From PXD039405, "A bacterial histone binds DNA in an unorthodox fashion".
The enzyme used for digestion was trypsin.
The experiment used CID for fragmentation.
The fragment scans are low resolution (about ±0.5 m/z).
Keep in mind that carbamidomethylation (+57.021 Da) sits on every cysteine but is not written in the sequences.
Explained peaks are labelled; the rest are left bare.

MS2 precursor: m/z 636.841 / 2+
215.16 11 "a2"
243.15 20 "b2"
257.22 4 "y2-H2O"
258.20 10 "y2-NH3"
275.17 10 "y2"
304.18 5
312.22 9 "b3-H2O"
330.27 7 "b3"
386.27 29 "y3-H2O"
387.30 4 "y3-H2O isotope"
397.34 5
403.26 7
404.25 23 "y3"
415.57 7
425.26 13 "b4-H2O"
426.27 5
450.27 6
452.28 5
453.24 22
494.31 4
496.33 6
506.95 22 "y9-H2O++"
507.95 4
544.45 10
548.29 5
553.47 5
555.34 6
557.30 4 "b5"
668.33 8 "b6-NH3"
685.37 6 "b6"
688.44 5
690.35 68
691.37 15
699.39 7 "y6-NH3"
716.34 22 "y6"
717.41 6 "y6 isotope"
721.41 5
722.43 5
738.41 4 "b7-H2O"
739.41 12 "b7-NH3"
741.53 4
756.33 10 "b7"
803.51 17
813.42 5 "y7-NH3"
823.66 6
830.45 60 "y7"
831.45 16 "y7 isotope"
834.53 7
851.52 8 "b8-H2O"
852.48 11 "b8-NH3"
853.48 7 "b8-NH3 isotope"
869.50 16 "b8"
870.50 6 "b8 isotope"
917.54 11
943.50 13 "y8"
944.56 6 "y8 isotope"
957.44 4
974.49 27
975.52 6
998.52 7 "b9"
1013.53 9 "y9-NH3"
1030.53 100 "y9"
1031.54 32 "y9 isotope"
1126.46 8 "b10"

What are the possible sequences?
LESLNQALEQK (confidence 0.99)

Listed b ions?
b2, b3, b5, b6, b7, b8, b9 and b10.

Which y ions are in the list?
y2, y3, y6, y7, y8 and y9.

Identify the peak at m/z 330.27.
The identity of the m/z 330.27 peak is b3: the first 3 residues (LES), charge 1+.